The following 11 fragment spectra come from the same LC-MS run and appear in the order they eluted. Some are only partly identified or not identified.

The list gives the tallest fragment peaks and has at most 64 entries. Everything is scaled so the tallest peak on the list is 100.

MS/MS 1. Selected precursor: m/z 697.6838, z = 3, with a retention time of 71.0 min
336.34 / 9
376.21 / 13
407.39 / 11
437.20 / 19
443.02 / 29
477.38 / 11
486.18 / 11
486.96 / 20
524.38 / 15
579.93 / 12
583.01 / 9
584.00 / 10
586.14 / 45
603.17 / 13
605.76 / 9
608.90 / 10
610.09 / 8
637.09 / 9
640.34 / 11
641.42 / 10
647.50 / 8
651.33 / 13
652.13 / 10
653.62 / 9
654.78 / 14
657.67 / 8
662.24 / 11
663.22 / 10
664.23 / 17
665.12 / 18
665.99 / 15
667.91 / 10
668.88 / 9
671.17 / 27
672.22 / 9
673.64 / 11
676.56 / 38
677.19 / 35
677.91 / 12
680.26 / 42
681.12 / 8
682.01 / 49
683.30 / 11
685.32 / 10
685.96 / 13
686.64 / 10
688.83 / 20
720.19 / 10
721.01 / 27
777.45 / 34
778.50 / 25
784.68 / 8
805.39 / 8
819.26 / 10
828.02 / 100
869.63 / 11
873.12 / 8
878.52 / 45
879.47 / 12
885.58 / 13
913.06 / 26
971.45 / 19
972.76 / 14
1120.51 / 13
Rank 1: (+229.16)-IATK(+42.01)Q(+0.98)ASPEEIDVTSDD
Est. probability: 75%
Competing matches: (+229.16)-IATK(+42.01)QASPEEIDVTSDD with an M+1 precursor [10%]
Annotation, assuming the first: [(336.34, "y3"), (437.20, "y4"), (651.33, "y6"), (685.32, "b4"), (885.58, "b6"), (972.76, "b7"), (486.96, "b7 2+"), (721.01, "b11 2+"), (828.02, "b13 2+"), (878.52, "b14 2+"), (657.67, "a4")]

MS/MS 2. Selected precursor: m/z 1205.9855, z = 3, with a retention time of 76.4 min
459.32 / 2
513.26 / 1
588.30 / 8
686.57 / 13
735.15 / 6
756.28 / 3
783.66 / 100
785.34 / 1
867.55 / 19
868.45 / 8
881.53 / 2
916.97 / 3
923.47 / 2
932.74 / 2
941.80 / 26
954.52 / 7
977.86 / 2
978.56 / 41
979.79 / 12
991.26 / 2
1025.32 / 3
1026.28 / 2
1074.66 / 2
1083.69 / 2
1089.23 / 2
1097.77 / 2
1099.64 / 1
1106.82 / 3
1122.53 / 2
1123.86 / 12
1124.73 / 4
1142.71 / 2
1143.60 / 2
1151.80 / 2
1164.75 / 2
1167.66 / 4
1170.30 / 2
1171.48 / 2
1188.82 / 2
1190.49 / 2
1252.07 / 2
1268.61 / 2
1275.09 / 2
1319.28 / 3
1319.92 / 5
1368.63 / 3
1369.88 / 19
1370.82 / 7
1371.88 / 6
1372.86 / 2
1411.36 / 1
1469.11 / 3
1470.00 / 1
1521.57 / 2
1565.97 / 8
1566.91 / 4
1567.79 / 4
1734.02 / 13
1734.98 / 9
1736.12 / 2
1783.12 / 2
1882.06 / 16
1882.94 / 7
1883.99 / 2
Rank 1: (+229.16)-TQPPTTVSTGK(+42.01)PTSQVPAPPPPAQPPPAAVEAAR with an M+1 precursor
Est. probability: 90%
Annotation: [(881.53, "y9"), (978.56, "y10"), (1106.82, "y11"), (686.57, "y14 2+"), (735.15, "y15 2+"), (1565.97, "y16"), (783.66, "y16 2+"), (1734.02, "y18"), (867.55, "y18 2+"), (916.97, "y19 2+"), (1123.86, "y23 2+"), (459.32, "b2"), (954.52, "b7"), (1142.71, "b9"), (1369.88, "b11"), (1882.06, "b16"), (941.80, "b16 2+"), (1319.28, "b24 2+"), (1143.60, "b9 isotope"), (1370.82, "b11 isotope"), (1566.91, "y16 isotope"), (1734.98, "y18 isotope"), (1882.94, "b16 isotope")]

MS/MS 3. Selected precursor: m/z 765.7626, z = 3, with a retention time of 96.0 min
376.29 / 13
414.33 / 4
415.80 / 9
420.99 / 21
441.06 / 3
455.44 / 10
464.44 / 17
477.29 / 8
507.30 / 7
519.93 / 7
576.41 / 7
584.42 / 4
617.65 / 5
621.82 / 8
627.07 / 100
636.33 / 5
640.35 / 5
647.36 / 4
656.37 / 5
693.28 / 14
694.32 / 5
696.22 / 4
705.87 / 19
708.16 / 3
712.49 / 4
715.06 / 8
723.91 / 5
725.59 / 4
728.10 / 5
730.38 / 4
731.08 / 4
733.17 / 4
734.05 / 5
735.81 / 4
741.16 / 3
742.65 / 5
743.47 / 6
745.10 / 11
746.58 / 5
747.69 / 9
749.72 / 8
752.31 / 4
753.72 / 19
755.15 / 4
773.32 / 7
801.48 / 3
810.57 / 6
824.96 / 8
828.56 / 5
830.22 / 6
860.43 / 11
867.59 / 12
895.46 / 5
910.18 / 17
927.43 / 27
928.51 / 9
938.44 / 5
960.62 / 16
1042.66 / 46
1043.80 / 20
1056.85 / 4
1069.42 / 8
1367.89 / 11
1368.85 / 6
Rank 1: (+229.16)-ALK(+42.01)MIVDPVEPHGEMK(+229.16) with an M+1 precursor
Est. probability: 99%
Annotation: [(376.29, "y1"), (507.30, "y2"), (636.33, "y3"), (693.28, "y4"), (415.80, "y5 2+"), (927.43, "y6"), (627.07, "y9 2+"), (734.05, "y11 2+"), (414.33, "b2"), (584.42, "b3"), (828.56, "b5"), (1042.66, "b7"), (801.48, "b12 2+"), (810.57, "b5-H2O"), (455.44, "b6-H2O 2+ or y6-H2O 2+"), (464.44, "b6 2+ or y6 2+"), (1367.89, "b10 or y10"), (694.32, "y4 isotope"), (928.51, "y6 isotope"), (1043.80, "b7 isotope")]

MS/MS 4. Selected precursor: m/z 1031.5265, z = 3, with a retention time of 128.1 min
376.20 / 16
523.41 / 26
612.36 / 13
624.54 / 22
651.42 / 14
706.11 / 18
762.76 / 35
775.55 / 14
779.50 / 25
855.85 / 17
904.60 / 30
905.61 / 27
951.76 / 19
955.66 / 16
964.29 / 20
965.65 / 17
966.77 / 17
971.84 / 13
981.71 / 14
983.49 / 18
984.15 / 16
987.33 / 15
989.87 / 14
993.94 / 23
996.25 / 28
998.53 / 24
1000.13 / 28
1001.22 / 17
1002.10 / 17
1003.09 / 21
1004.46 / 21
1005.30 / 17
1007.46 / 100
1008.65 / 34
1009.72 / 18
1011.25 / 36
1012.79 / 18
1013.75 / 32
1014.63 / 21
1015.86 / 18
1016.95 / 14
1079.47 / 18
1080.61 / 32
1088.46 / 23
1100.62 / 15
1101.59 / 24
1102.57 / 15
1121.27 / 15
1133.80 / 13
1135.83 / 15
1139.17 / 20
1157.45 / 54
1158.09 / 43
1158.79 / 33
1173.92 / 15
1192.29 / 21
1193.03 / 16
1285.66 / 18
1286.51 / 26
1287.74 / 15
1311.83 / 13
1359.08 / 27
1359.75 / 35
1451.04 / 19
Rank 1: (+229.16)-LPSTGEGTQ(+0.98)FYLFENVDNAQQFK(+229.16)
Est. probability: 50%
Competing matches: (+229.16)-LPSTGEGTQFYLFEN(+0.98)VDNAQQFK(+229.16) [20%]; (+229.16)-LPSTGEGTQFYLFENVDN(+0.98)AQQFK(+229.16) [5%]
Annotation, assuming the first: [(376.20, "y1"), (523.41, "y2"), (651.42, "y3"), (779.50, "y4"), (1079.47, "y7"), (1101.59, "b9"), (762.76, "b12 2+"), (1007.46, "b16 2+"), (1157.45, "b19 2+"), (1285.66, "b21 2+"), (1359.08, "b22 2+"), (998.53, "b16-H2O 2+"), (1102.57, "b9 isotope")]

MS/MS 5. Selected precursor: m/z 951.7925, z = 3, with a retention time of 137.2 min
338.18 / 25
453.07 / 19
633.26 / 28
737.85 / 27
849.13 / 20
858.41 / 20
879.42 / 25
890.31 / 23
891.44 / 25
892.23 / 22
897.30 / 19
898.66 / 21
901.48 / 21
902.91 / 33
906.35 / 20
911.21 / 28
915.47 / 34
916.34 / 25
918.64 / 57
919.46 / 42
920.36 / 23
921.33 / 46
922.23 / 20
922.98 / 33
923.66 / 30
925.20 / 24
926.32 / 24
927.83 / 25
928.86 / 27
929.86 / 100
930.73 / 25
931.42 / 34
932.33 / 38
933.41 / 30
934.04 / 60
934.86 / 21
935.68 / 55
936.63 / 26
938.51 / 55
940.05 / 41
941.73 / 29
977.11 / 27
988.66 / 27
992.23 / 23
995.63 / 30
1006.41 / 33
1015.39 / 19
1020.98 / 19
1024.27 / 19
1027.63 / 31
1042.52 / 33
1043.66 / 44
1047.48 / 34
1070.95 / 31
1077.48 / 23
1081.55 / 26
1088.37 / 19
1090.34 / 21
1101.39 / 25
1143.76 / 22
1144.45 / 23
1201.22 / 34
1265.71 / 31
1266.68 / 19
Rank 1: (+229.16)-NYQFFIGENMNPDGM(+15.99)VALLDYR with an M+1 precursor
Est. probability: 25%
Annotation: [(338.18, "y2"), (453.07, "y3"), (1265.71, "y11"), (633.26, "y11 2+"), (906.35, "y16 2+"), (1042.52, "b6"), (928.86, "b14 2+"), (1144.45, "b18 2+"), (1081.55, "b7-H2O"), (891.44, "b13-H2O 2+"), (1266.68, "y11 isotope")]

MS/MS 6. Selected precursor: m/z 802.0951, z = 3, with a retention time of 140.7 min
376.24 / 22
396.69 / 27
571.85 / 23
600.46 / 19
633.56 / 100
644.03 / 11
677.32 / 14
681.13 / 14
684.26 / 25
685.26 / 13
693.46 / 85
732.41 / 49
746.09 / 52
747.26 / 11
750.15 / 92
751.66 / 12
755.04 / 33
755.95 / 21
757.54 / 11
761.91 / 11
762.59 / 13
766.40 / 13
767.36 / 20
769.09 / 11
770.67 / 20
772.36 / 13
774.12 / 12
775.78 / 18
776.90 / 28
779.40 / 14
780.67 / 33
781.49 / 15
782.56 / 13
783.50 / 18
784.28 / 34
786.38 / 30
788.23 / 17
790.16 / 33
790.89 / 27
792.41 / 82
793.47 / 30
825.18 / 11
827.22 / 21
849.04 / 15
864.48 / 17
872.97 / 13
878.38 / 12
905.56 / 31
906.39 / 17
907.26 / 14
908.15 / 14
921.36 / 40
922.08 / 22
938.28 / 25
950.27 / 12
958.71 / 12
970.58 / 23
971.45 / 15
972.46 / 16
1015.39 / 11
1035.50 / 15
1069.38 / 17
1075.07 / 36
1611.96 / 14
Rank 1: (+229.16)-TYDTYVGIGWLIPGM(+15.99)DK(+229.16) with an M+1 precursor
Est. probability: 70%
Annotation: [(376.24, "y1"), (792.41, "y5"), (396.69, "y5 2+"), (905.56, "y6"), (766.40, "y12 2+"), (972.46, "b6"), (571.85, "b8 2+"), (600.46, "b9 2+"), (693.46, "b10 2+"), (750.15, "b11 2+"), (1611.96, "b12"), (677.32, "y4-H2O"), (793.47, "y5 isotope"), (906.39, "y6 isotope")]

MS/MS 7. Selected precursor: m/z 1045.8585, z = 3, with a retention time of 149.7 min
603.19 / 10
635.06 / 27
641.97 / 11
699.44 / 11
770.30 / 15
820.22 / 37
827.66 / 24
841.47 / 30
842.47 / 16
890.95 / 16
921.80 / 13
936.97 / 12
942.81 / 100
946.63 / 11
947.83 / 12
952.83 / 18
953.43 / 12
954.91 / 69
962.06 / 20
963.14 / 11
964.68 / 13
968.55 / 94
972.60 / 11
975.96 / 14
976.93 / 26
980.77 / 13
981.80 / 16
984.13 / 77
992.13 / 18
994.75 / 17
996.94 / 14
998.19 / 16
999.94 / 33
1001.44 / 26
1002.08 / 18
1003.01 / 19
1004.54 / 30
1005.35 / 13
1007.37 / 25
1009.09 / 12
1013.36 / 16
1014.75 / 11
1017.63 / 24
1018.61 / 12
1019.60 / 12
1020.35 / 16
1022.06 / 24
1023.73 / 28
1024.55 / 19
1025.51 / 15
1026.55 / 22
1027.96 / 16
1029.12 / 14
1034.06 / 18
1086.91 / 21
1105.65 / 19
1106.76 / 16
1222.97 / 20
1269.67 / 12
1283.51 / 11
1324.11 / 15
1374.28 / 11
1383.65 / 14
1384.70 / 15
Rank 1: (+229.16)-VEQIAAIAQELNELDYYDSHNVNTR with an M+1 precursor
Est. probability: 80%
Annotation: [(827.66, "y7"), (942.81, "y8"), (1105.65, "y9"), (1383.65, "y11"), (954.91, "b7"), (820.22, "b13 2+"), (1324.11, "b21 2+"), (1106.76, "y9 isotope"), (1384.70, "y11 isotope")]

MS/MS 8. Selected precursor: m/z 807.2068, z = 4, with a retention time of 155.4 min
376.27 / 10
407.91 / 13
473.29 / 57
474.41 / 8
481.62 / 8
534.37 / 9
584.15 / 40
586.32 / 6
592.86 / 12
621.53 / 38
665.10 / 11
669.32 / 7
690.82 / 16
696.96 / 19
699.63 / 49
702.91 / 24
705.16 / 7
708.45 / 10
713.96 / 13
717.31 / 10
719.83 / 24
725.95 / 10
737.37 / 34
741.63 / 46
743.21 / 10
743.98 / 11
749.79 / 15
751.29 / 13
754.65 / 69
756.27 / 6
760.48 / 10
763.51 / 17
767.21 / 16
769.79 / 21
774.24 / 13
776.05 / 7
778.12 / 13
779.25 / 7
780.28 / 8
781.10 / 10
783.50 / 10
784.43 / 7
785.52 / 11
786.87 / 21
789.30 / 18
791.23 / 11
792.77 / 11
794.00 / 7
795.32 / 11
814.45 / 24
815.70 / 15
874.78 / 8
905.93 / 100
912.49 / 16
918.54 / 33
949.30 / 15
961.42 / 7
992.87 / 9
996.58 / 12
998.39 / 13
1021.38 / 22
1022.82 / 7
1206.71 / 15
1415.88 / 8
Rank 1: (+229.16)-AVSLDSPVSVGSSPPVK(+42.01)NISAFPMLPK(+229.16) with an M+1 precursor
Est. probability: 95%
Annotation: [(376.27, "y1"), (473.29, "y2"), (586.32, "y3"), (717.31, "y4"), (814.45, "y5"), (407.91, "y5 2+"), (961.42, "y6"), (905.93, "y14 2+"), (949.30, "y15 2+"), (992.87, "y16 2+"), (1021.38, "y17 2+"), (743.21, "y19 3+"), (998.39, "b8"), (621.53, "b11 2+"), (1415.88, "b13"), (708.45, "b13 2+"), (699.63, "b13-H2O 2+ or y4-H2O"), (474.41, "y2 isotope")]

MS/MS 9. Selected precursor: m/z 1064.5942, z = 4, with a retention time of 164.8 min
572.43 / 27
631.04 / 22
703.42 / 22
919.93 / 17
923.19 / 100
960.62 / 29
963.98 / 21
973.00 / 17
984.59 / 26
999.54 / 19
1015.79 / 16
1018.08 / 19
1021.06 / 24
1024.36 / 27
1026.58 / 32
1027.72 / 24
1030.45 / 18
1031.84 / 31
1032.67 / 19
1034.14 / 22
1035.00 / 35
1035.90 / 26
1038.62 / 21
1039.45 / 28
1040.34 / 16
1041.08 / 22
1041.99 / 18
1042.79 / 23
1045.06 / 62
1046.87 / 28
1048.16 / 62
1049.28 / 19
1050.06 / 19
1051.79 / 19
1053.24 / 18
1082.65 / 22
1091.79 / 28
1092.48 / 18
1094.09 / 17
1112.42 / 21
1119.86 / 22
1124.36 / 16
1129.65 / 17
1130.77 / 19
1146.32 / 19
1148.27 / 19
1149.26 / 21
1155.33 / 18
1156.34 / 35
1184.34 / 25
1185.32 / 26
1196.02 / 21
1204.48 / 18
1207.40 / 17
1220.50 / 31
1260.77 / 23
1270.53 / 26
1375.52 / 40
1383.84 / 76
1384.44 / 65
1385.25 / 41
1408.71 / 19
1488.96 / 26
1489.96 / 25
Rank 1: (+229.16)-VGSPLDYSLVDLPSTNGQSPGK(+42.01)AIENLIGK(+229.16)PTEK(+229.16) with an M+1 precursor
Est. probability: 70%
Annotation: [(703.42, "y4"), (999.54, "y14 2+"), (1184.34, "y18 2+"), (1383.84, "y22 2+"), (923.19, "y22 3+"), (960.62, "y23 3+"), (1031.84, "y25 3+"), (1375.52, "b11"), (973.00, "b17 2+"), (1030.45, "b8-H2O"), (963.98, "b17-H2O 2+"), (1048.16, "y15 2+ or b8")]

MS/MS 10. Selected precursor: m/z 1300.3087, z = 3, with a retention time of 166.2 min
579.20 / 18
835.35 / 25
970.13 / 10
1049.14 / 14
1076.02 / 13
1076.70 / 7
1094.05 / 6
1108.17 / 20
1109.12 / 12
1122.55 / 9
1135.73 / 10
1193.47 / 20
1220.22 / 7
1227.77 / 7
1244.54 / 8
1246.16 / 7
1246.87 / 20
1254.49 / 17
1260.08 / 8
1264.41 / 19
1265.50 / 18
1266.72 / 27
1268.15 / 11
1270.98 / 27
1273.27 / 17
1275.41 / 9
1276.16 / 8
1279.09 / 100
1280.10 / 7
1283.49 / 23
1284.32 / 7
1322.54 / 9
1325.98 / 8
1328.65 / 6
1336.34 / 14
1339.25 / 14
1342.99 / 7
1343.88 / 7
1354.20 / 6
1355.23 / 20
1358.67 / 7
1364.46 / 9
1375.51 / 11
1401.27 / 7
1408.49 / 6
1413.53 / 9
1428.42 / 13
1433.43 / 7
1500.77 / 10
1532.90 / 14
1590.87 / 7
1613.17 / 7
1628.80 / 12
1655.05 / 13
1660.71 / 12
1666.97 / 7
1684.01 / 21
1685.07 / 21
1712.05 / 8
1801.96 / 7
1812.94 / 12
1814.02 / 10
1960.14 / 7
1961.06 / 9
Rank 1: (+229.16)-FSDAGQPM(+15.99)SFVLEFHFEPNEYFTNEVLTK(+229.16) with an M+1 precursor
Est. probability: 85%
Annotation: [(1343.88, "y9"), (1684.01, "y12"), (1812.94, "y13"), (1960.14, "y14"), (1049.14, "y15 2+"), (1122.55, "y16 2+"), (1660.71, "y26 2+"), (579.20, "b3"), (835.35, "b6"), (1801.96, "b14"), (970.13, "b15 2+"), (1108.17, "b17 2+"), (1433.43, "b22 2+"), (1666.97, "y12-NH3"), (1401.27, "y21-H2O 2+"), (1655.05, "b26 2+ or b13"), (1685.07, "y12 isotope"), (1814.02, "y13 isotope"), (1961.06, "y14 isotope")]

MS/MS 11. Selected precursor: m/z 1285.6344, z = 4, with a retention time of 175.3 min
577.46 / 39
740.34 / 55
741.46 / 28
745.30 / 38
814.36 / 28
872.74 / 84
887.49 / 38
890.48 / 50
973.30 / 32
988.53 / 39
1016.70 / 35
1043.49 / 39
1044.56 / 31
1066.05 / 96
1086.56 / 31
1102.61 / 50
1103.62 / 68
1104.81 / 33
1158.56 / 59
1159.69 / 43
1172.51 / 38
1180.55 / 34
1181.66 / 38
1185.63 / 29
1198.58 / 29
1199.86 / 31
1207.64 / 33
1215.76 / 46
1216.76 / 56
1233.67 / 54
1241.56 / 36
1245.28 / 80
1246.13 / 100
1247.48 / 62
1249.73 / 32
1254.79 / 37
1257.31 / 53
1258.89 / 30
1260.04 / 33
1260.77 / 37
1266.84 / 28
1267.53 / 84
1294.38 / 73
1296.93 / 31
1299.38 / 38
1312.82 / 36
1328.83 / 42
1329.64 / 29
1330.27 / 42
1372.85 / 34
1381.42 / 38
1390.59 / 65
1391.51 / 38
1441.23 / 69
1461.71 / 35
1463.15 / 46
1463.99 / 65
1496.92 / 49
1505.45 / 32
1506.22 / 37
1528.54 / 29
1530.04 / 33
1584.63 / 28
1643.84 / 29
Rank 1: (+229.16)-PEETQTQDQPMEEEEVETFAFQAEIAQLMSLIINTFYSNK(+229.16) with an M+2 precursor
Est. probability: 65%
Competing matches: (+229.16)-PEETQTQDQPMEEEEVETFAFQAEIAQLMSLIIN(+0.98)TFYSNK(+229.16) with an M+1 precursor [20%]
Annotation, assuming the first: [(577.46, "y3"), (740.34, "y4"), (887.49, "y5"), (988.53, "y6"), (1102.61, "y7"), (1215.76, "y8"), (1328.83, "y9"), (814.36, "b5"), (1043.49, "b7"), (1158.56, "b8"), (1643.84, "b12"), (1198.58, "y8-NH3"), (741.46, "y4 isotope"), (1044.56, "b7 isotope"), (1159.69, "b8 isotope"), (1329.64, "y9 isotope")]

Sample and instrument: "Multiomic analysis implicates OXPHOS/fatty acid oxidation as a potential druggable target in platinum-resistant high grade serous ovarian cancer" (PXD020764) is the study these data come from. Sample: Homo sapiens. Cell lysates digested, acetyl-lysine peptides enriched with an antibody, TMT-10plex labelled with a pooled bridge channel, analysed by LC-MS/MS on an Orbitrap Fusion. The sample: material: cells; health: high grade serous ovarian cancer; extract: acetyl-lysine peptide enrichment (acetylome); multiplexed conditions: cell line pairs (platinum-sensitive and resistant), carboplatin 8 h, 24 h or vehicle, plus bridge channel. Proteolysis was carried out with trypsin. Acquisition: CID on Orbitrap Fusion. Low-resolution MS/MS; allow 0.5 m/z on fragment masses.